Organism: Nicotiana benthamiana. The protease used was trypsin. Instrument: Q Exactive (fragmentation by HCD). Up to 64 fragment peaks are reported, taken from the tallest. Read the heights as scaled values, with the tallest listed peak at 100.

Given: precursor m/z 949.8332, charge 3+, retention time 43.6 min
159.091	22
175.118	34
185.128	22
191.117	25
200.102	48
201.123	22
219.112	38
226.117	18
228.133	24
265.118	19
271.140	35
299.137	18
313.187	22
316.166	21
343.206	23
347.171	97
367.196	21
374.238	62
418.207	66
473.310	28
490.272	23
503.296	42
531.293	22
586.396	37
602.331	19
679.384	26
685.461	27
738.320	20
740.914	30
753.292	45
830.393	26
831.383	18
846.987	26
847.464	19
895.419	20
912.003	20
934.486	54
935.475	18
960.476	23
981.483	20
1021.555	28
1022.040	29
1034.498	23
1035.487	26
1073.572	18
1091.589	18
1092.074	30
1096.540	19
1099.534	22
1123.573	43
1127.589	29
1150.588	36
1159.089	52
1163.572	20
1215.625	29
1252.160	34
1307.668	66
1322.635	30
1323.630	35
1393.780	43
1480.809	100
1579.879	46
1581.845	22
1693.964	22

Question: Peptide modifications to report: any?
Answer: Yes, modified as follows: oxidation on M8.

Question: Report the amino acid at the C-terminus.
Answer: Lysine, symbol K.

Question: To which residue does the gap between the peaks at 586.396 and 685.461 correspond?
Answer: Delta = 99.065; match: valine (V) (residue mass 99.068).

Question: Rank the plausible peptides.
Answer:
- FAQALAGM(ox)GYELVSGGTENHLVLVNLK, probability 0.95

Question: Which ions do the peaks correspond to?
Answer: y3 (374.238) | y4 (473.310) | y5 (586.396) | y6 (685.461) | y13 (1393.780) | y14 (1480.809) | y14++ (740.914) | y15 (1579.879) | y16++ (846.987) | y19++ (1021.555) | y21++ (1123.573) | y22++ (1159.089) | y23++ (1215.625) | b2 (219.112) | b3 (347.171) | b4 (418.207) | b5 (531.293) | b6 (602.331) | y22-NH3++ (1150.588) | a2 (191.117) | a5 (503.296) | internal AL (185.128) | internal AQ (200.102) | internal NL (228.133) | internal AQA (271.140) | internal QAL (313.187)

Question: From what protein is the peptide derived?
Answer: Serine hydroxymethyltransferase (LOC104246713, A0A1U7YG19, Nicotiana sylvestris), residues 367 to 393 (not unique: other genes encoding it, 1).